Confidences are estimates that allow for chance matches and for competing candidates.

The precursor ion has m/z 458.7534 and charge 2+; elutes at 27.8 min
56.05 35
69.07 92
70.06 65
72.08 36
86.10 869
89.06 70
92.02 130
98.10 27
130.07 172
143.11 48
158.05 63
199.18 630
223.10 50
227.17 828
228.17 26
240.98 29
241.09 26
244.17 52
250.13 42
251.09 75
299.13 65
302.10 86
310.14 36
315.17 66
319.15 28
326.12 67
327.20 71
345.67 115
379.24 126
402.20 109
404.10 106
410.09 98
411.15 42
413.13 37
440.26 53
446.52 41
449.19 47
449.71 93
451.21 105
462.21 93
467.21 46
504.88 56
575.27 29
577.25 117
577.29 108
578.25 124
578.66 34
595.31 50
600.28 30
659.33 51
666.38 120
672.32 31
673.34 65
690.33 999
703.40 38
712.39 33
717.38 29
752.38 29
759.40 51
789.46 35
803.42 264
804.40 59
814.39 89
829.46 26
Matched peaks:
690.33,y6
86.10,L/I immonium
227.17,b2
199.18,a2
803.42,y7
577.25,y5
345.67,y6++
462.21,y4
302.10,int. DGE
223.10,y4-NH3++
672.32,y6-H2O
752.38,b7-H2O
Possible sequences:
  ILIDGEEK (confidence 90%)
Chemical formula: C40H69N9O15 | Intensity explained: 56% | Bonds covered: 4 of 7 | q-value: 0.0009 | Protein: Calnexin homolog (L484_004691, W9S9M2) | Precursor neutral mass: 915.492 Da | Order taken from the database: G5-K8

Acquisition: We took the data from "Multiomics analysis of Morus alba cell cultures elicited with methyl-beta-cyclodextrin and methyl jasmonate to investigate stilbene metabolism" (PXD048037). Sample origin: Morus alba. Enzyme used for proteolysis: trypsin. Acquisition details: instrument 6550 iFunnel Q-TOF LC/MS, fragmentation CID.